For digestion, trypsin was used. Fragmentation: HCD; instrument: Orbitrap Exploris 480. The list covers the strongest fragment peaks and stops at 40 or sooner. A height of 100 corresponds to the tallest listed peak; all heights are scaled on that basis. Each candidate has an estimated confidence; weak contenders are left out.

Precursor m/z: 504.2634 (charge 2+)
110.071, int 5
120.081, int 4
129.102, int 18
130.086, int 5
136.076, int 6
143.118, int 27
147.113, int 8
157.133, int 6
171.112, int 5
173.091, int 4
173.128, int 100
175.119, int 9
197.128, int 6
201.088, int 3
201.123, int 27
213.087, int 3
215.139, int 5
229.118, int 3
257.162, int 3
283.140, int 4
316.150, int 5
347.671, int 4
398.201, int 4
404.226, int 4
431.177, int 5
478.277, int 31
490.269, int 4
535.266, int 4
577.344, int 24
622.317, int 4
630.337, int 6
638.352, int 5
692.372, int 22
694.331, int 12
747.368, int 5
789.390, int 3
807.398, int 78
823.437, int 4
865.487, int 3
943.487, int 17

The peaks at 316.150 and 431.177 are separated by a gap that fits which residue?
The spacing of 115.027 matches aspartate (D), whose residue mass is 115.027.

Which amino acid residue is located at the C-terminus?
Arginine (R).

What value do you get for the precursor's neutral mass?
With 1.00728 as the proton mass, (m/z − 1.00728) × 2 = 1006.512 Da.

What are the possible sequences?
  SLDDVGFVR (confidence 0.99)

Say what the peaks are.
F immonium	120.08
a2	173.13
y1	175.12
b2	201.12
int. LD	229.12
y2-NH3	257.16
b3	316.15
y3-NH3	404.23
b4	431.18
y4	478.28
y5	577.34
y6	692.37
y7-H2O	789.39
y7	807.40

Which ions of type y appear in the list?
y1, y4, y5, y6 and y7.

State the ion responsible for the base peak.
At m/z 173.128 the ion is a2, which denotes the first 2 residues (SL), charge 1+, minus CO.